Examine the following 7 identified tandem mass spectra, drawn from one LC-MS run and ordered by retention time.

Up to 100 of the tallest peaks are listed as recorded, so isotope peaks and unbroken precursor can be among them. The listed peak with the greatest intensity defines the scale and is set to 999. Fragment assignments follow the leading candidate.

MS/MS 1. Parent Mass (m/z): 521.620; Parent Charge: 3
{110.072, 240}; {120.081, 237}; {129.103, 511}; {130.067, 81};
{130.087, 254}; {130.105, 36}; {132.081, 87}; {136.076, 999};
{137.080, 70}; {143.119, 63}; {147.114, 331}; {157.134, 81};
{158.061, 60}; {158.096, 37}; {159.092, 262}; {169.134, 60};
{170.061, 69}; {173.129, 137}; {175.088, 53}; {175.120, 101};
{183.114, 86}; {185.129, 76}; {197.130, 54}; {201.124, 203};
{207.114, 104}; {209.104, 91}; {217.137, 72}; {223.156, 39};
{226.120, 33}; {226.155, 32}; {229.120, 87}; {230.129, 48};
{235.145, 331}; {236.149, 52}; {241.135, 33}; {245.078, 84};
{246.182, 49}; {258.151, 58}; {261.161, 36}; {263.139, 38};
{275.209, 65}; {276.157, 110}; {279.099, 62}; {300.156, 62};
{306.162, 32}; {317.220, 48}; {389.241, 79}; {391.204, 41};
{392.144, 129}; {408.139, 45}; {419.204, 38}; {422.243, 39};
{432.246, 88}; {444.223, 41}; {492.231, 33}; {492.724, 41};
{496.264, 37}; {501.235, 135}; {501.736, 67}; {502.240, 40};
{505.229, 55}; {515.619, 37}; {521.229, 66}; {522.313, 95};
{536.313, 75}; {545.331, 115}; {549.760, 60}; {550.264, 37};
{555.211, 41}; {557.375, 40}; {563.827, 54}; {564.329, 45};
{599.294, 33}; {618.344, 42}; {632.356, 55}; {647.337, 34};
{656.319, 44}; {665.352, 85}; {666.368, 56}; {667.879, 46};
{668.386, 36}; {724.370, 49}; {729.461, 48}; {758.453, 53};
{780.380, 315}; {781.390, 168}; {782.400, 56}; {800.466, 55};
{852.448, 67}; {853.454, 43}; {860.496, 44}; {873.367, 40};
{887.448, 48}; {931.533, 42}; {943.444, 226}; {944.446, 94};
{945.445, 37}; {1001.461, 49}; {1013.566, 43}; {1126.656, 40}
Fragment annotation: 136.076 (Imm-Y), 129.103 (y1-H2O), 147.114 (y1), 130.087 (y1-NH3), 110.072 (Imm-H), 120.081 (Imm-F), 201.124 (a2), 229.120 (b2), 137.080 (Imm-Y M+1), 300.156 (b3), 632.356 (y10^2), 563.827 (y9^2), 667.879 (y11^2), 564.329 (y9^2 M+1), 1013.566 (y8), 618.344 (b11-H2O^2), 1126.656 (y9), 419.204 (b4-H2O), 515.619 (p-H2O^3), 130.105 (y1-H2O M+1), 668.386 (y11^2 M+1)
Best candidate: EVAHIFRPFVGYK
Assignment confidence: 0.90
Measured neutral mass: 1561.838 Da

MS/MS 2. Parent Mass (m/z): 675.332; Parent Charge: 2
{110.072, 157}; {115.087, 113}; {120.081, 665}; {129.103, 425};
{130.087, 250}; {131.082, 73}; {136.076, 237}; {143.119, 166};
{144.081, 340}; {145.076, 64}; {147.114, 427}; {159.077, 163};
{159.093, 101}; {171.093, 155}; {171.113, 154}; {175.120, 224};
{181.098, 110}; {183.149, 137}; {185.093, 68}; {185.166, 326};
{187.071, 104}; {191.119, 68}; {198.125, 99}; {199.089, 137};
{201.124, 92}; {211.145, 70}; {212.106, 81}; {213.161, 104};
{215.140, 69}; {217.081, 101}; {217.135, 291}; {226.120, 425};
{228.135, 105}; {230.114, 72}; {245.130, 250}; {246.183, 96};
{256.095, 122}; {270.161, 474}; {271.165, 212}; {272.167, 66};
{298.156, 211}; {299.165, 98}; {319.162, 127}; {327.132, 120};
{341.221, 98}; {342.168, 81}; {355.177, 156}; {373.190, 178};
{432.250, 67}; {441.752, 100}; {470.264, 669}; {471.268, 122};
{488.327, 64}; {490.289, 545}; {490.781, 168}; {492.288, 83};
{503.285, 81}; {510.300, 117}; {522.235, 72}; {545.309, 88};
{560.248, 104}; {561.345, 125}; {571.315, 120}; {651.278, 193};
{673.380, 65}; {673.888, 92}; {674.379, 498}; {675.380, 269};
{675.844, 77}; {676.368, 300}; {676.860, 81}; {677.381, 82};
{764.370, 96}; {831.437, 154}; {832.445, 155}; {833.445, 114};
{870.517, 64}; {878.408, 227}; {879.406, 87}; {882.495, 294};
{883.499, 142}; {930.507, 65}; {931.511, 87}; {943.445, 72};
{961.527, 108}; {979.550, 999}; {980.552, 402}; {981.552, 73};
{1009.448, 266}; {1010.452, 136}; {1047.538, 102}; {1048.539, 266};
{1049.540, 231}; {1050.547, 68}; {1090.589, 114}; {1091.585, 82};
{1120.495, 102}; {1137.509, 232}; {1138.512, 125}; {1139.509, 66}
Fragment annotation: 185.166 (a2), 1009.448 (y8), 1137.509 (y9), 878.408 (y7), 175.120 (y1), 651.278 (y5), 1010.452 (y8 M+1), 1138.512 (y9 M+1), 560.248 (y9-H2O^2), 213.161 (b2), 1120.495 (y9-NH3), 341.221 (b3), 764.370 (y6), 879.406 (y7 M+1), 522.235 (y4), 1139.509 (y9 M+2)
Best candidate: VIQMNIEESMR
Assignment confidence: 0.90
Measured neutral mass: 1348.649 Da

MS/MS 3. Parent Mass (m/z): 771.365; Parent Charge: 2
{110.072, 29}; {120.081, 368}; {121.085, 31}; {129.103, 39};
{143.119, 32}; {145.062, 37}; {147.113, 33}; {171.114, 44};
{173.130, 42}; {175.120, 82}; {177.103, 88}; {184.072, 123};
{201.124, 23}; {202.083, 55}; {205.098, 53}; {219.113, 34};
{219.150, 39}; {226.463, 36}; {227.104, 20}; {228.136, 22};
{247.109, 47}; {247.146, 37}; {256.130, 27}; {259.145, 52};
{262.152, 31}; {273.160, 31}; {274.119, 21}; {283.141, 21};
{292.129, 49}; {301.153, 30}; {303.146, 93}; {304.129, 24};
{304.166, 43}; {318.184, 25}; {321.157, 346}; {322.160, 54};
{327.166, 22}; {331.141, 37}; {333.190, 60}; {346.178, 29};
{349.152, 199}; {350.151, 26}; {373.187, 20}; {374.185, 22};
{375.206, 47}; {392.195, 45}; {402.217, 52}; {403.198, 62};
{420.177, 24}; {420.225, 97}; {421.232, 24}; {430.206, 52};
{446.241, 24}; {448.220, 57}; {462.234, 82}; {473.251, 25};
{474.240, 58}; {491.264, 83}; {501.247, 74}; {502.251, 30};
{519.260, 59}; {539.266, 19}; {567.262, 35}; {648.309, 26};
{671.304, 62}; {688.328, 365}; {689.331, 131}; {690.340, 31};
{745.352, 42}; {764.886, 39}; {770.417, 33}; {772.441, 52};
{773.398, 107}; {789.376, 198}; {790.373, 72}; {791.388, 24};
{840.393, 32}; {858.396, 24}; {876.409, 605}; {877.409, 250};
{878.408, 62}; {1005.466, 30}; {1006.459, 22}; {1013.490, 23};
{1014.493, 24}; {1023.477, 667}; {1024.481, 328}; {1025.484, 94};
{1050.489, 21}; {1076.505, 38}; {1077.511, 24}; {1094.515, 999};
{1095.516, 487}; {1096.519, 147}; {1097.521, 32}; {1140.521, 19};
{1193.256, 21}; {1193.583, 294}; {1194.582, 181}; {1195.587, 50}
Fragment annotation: 1094.515 (y10), 1023.477 (y9), 876.409 (y8), 1095.516 (y10 M+1), 120.081 (Imm-F), 688.328 (y6), 321.157 (a4), 1024.481 (y9 M+1), 1193.583 (y11), 877.409 (y8 M+1), 349.152 (b4), 789.376 (y7), 1194.582 (y11 M+1), 1096.519 (y10 M+2), 689.331 (y6 M+1), 184.072 (b3-H2O), 420.225 (a5), 1025.484 (y9 M+2), 177.103 (int(GF-CO)), 491.264 (a6), 462.234 (y4), 175.120 (y1), 501.247 (b6-H2O), 790.373 (y7 M+1), 878.408 (y8 M+2), 671.304 (y6-NH3), 333.190 (y3), 519.260 (b6), 448.220 (b5), 202.083 (b3), 322.160 (a4 M+1), 205.098 (int(GF)), 430.206 (b5-H2O), 1195.587 (y11 M+2), 292.129 (int(SGF)), 375.206 (int(GFVA)), 171.114 (int(VA)), 304.166 (int(GFV)), 219.150 (int(FV-CO)), 1076.505 (y10-H2O), 145.062 (b2), 331.141 (b4-H2O), 247.146 (int(FV)), 219.113 (int(AF)), 143.119 (int(VA-CO)), 1097.521 (y10 M+3), 121.085 (Imm-F M+1), 690.340 (y6 M+2), 262.152 (y2), 502.251 (b6-H2O M+1), 1005.466 (y9-H2O), 318.184 (int(FVA)), 421.232 (a5 M+1), 1077.511 (y10-H2O M+1), 858.396 (y8-H2O), 274.119 (int(SGF-H2O)), 227.104 (int(PE))
Best candidate: GSGFVAFSTPEEASR
Assignment confidence: 0.99
Measured neutral mass: 1540.715 Da

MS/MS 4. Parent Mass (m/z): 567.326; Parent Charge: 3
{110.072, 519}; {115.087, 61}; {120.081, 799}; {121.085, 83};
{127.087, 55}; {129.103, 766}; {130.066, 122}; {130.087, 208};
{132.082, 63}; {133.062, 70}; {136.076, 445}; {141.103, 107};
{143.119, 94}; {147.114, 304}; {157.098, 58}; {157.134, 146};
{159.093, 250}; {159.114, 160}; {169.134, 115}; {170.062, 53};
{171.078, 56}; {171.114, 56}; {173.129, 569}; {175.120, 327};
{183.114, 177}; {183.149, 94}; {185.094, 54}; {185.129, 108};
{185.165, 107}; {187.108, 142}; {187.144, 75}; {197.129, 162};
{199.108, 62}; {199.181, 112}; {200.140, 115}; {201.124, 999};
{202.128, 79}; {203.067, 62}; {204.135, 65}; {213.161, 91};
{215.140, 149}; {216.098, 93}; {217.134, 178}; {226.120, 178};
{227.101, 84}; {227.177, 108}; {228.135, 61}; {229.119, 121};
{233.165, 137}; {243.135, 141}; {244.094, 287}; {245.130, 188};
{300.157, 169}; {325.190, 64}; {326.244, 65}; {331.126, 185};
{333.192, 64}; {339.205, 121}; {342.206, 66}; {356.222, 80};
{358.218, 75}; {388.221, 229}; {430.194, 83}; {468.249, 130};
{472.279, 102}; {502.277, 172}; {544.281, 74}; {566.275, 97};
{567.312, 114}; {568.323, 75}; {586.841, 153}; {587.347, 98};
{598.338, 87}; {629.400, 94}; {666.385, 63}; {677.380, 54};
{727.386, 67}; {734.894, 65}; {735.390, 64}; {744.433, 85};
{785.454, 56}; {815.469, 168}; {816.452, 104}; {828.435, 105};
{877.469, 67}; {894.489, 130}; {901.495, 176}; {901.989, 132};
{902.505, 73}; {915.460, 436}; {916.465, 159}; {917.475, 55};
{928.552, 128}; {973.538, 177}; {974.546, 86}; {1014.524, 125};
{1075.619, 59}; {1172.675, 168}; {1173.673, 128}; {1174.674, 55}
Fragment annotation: 201.124 (b2), 120.081 (Imm-F), 129.103 (y1-H2O), 173.129 (a2), 147.114 (y1), 130.087 (y1-NH3), 183.114 (b2-H2O), 973.538 (y9), 300.157 (int(ALD)), 130.066 (y2-NH3^2), 472.279 (y4), 974.546 (y9 M+1), 121.085 (Imm-F M+1), 202.128 (b2 M+1)
Best candidate: SLALDVKPVTGFPVEK
Assignment confidence: 0.90
Measured neutral mass: 1698.956 Da

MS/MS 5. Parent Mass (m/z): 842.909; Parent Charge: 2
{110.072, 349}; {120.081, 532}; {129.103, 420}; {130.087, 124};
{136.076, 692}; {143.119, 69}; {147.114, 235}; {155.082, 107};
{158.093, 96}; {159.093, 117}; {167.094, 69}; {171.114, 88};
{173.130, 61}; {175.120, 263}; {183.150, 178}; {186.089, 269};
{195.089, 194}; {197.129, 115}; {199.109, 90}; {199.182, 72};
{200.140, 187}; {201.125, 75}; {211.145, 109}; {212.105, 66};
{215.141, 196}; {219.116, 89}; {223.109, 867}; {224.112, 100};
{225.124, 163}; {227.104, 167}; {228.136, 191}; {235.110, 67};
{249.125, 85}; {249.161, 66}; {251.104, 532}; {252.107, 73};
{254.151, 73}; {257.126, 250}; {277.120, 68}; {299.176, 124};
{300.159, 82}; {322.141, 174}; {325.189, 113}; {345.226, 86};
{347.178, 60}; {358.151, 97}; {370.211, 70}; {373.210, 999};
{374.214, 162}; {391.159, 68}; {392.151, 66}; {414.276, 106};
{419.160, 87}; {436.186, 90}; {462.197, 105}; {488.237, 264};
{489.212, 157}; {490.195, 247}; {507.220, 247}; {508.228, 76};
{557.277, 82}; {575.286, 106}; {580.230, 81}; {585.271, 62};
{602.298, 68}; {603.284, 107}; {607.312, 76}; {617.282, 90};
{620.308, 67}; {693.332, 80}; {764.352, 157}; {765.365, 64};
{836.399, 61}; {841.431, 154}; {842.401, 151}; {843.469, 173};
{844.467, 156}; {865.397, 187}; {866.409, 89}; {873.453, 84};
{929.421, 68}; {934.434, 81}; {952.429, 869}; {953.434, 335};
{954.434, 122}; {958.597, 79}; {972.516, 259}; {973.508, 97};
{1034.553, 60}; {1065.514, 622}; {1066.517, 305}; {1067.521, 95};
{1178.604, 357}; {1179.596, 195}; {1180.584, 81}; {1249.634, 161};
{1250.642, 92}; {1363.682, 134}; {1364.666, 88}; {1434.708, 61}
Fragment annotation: 373.210 (y3), 952.429 (y8), 223.109 (a2), 136.076 (Imm-Y), 1065.514 (y9), 120.081 (Imm-F), 251.104 (b2), 129.103 (y1-H2O), 1178.604 (y10), 953.434 (y8 M+1), 1066.517 (y9 M+1), 186.089 (int(AN)), 488.237 (y4), 257.126 (int(ANA)), 490.195 (b5-NH3), 507.220 (b5), 147.114 (y1), 865.397 (y7), 322.141 (b3), 227.104 (int(PE)), 374.214 (y3 M+1), 1249.634 (y11), 764.352 (y6), 489.212 (b5-H2O), 1363.682 (y12), 130.087 (y1-NH3), 954.434 (y8 M+2), 603.284 (b6-NH3), 224.112 (a2 M+1), 158.093 (int(AN-CO)), 1067.521 (y9 M+2), 1250.642 (y11 M+1), 617.282 (y5), 436.186 (b4), 199.109 (int(PE-CO)), 419.160 (b4-NH3), 249.125 (int(TF)), 508.228 (b5 M+1), 201.125 (int(IS)), 252.107 (b2 M+1), 370.211 (int(ANAL)), 602.298 (b6-H2O), 277.120 (int(FE)), 235.110 (int(YA)), 620.308 (b6), 1434.708 (y13), 173.130 (int(IS-CO))
Best candidate: SYANALISTFEDPEK
Assignment confidence: 0.99
Measured neutral mass: 1683.803 Da

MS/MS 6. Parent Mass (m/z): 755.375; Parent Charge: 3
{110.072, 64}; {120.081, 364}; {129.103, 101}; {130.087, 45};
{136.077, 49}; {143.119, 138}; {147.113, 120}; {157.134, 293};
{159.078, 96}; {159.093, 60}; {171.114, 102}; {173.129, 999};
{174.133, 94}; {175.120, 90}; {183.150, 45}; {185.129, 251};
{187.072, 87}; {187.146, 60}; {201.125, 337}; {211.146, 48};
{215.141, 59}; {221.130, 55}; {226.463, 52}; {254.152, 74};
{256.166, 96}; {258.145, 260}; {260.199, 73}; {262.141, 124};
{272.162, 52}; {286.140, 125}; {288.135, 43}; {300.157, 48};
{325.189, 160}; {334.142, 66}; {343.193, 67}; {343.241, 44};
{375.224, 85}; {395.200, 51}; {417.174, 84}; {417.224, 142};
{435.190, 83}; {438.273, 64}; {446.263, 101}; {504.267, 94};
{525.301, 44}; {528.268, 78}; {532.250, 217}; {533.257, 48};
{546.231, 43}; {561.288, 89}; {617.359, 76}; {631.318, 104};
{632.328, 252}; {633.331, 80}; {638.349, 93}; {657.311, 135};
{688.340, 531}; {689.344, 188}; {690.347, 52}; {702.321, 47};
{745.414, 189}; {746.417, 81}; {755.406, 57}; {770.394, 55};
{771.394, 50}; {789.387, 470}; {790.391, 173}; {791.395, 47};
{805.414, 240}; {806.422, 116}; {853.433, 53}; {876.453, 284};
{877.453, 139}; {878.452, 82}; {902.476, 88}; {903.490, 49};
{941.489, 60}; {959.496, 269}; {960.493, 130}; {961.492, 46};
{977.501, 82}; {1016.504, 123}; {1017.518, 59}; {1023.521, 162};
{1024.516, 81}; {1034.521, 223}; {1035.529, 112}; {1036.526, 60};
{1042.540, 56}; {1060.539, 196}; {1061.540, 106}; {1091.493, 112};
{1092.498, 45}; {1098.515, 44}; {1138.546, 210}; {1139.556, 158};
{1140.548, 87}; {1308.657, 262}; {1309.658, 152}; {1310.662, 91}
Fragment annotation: 688.340 (y6), 789.387 (y7), 120.081 (Imm-F), 959.496 (y9), 532.250 (b5), 1060.539 (y10), 689.344 (y6 M+1), 790.391 (y7 M+1), 417.224 (y3), 657.311 (int(PSTLEE)), 960.493 (y9 M+1), 286.140 (int(TPS)), 1091.493 (b10), 1061.540 (y10 M+1), 631.318 (y5), 159.078 (a2), 175.120 (y1), 902.476 (y8), 187.072 (b2), 417.174 (b4-H2O), 435.190 (b4), 528.268 (int(PSTLE)), 254.152 (int(ITG-H2O)), 334.142 (b3), 941.489 (y9-H2O), 1042.540 (y10-H2O), 272.162 (int(ITG)), 690.347 (y6 M+2), 395.200 (y7^2), 533.257 (b5 M+1), 791.395 (y7 M+2), 702.321 (b7-H2O), 961.492 (y9 M+2), 1092.498 (b10 M+1)
Best candidate: EGFTPSTLEEITGLTGVDQNR
Assignment confidence: 0.99
Measured neutral mass: 2263.103 Da
Probable co-eluting peptide: TVGLDFAGMIEDIK, 2+, precursor 754.89. Ions: 147.113 (y1), 201.125 (b2), 258.145 (b3), 260.199 (y2), 375.224 (y3), 504.267 (y4), 633.331 (b6), 805.414 (y7), 876.453 (y8), 1023.521 (y9), 1138.546 (y10), 1308.657 (y12)

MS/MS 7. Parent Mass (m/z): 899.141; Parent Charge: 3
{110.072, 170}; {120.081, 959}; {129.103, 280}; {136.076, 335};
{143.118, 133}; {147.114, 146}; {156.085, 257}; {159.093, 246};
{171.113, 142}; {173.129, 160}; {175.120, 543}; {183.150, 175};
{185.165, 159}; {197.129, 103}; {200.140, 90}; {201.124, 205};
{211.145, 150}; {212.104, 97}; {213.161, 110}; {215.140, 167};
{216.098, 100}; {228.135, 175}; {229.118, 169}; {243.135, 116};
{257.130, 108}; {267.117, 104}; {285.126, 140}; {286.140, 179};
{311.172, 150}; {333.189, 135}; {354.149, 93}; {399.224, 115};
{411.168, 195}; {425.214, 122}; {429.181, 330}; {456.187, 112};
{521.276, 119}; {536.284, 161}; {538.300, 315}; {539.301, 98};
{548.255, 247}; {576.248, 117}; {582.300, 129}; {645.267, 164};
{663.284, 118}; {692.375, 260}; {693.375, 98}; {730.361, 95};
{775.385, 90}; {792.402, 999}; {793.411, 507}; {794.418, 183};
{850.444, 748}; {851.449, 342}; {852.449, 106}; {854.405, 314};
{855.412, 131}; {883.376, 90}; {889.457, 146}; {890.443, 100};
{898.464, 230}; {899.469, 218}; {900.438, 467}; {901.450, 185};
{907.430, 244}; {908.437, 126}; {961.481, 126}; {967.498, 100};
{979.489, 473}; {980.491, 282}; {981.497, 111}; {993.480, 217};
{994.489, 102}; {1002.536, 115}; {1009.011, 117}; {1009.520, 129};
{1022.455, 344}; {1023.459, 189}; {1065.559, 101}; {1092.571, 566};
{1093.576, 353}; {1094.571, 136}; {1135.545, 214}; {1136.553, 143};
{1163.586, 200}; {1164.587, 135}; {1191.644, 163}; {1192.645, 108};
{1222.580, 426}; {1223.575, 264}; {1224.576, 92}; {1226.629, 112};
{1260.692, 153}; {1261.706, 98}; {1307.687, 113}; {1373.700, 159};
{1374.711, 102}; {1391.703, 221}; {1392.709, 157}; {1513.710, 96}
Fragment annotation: 120.081 (Imm-F), 850.444 (y8), 1092.571 (y10), 175.120 (y1), 979.489 (y9), 1093.576 (y10 M+1), 851.449 (y8 M+1), 538.300 (b5), 980.491 (y9 M+1), 692.375 (y6), 159.093 (Imm-W), 1391.703 (b13), 993.480 (b9), 1163.586 (b11), 286.140 (int(GDL)), 1191.644 (y11), 536.284 (y4), 1373.700 (b13-H2O), 1392.709 (b13 M+1), 311.172 (b3), 1094.571 (y10 M+2), 1164.587 (b11 M+1), 961.481 (y9-H2O), 425.214 (b4), 521.276 (b5-NH3), 399.224 (int(DLGI)), 456.187 (int(PWGD)), 981.497 (y9 M+2), 1192.645 (y11 M+1), 852.449 (y8 M+2), 994.489 (b9 M+1), 1374.711 (b13-H2O M+1), 216.098 (int(GTG)), 693.375 (y6 M+1), 539.301 (b5 M+1), 212.104 (b2)
Best candidate: NPVNLPWGDLGIDLVIEGTGVFVDR
Assignment confidence: 0.99
Measured neutral mass: 2694.401 Da

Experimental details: The digesting enzyme was trypsin. Fragmentation: HCD.